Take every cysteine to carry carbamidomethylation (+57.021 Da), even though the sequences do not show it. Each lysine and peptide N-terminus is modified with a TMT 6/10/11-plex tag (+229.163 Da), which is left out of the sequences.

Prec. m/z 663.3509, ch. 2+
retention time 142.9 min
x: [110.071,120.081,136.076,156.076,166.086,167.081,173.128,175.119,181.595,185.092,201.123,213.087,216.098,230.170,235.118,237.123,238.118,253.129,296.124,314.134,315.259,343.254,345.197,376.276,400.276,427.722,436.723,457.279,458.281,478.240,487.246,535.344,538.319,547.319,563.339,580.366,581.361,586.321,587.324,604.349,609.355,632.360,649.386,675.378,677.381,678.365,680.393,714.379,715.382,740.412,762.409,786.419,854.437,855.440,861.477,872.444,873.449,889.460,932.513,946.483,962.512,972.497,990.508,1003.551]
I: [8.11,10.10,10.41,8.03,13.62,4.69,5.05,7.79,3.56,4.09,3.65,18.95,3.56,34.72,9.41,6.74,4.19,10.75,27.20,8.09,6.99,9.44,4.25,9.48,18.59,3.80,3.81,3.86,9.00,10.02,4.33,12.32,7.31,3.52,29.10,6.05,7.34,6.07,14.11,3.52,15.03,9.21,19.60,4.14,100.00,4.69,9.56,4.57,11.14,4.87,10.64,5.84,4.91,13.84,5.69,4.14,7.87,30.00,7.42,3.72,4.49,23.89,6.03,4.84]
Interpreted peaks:
166.086  y1
237.123  y2
343.254  b1
400.276  b2
563.339  b3
677.381  b4
889.460  b6
990.508  b7
972.497  b7-H2O
315.259  a1
535.344  a3
649.386  a4
962.512  a7
173.128  internal TV-CO
185.092  internal PD-CO
201.123  internal TV
213.087  internal PD
296.124  internal PDT-H2O
314.134  internal PDT
120.081  immonium F
136.076  immonium Y
230.170  whole tag
ID: IGYNPDTVAF
Estimated confidence: confident, 99%
Chemical formula: C59[13C]4H93N12[15N]O18
Calculated monoisotopic mass: 1324.6866 Da
Precursor mass error: +0.5 ppm
Explained intensity: 58%
Bond coverage: 8 of 9
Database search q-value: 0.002
Precursor neutral mass: 1324.687 Da
Residues whose order the peaks leave open: P5-D6

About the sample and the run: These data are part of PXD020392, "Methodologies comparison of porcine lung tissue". Organism(s): Sus scrofa domesticus. Conditions of this sample: material: lung tissue; tmt mix: control and hydrogen sulfide inhalation lung samples; fraction: fraction 4. Enzymatic digestion was performed using trypsin. Fragmentation: HCD; instrument: Orbitrap Fusion Lumos.